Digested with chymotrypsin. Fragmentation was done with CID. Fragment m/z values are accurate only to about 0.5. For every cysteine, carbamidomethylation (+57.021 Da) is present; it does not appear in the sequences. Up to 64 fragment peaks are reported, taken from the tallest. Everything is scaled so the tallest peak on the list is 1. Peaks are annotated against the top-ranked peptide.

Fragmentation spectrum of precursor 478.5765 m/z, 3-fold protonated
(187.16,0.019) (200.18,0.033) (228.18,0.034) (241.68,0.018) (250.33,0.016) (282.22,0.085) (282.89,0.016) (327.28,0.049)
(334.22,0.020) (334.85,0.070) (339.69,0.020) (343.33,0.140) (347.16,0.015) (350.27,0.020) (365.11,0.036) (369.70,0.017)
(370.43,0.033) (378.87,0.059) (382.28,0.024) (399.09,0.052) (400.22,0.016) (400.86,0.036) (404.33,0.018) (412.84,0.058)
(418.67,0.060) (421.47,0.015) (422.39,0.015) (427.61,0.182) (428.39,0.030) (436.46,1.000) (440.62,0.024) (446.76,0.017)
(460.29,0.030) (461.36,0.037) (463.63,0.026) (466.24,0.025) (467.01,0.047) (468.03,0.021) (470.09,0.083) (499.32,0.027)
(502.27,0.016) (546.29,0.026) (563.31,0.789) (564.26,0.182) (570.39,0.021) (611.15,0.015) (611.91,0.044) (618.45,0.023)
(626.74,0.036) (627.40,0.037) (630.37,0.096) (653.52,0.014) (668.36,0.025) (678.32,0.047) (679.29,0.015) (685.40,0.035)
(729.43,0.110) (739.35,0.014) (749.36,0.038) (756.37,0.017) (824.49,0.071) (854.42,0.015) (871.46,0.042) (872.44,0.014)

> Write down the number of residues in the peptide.
12 residues.

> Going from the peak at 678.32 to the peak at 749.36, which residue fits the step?
Observed 71.04, residue mass 71.04, matched to alanine (A).

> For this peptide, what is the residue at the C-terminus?
Y, that is, tyrosine.

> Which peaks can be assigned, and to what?
y3 +RQY (466.24); y4 +P (563.31); y4^2+ (282.22); y5 +D (678.32); y6 +A (749.36); b4 (499.32); b5 +A (570.39); b6 +D (685.40); b6^2+ (343.33); b7^2+ +A (378.87); b8 +D (871.46); b8^2+ (436.46); y4-NH3 (546.29); b8-H2O^2+ or b8-NH3^2+ (427.61); y4 M+1 (564.26); y5 M+1 (679.29); b8 M+1 (872.44)

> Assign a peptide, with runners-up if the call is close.
* KRVDADADPRQY (prob. 0.99)

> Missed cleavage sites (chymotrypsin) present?
There are none.

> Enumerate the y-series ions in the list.
y3, y4, y5 and y6.

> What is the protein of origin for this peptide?
Monocyte differentiation antigen CD14 (CD14, P08571), residues 71 to 82.

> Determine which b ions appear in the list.
b4, b5, b6, b7 and b8.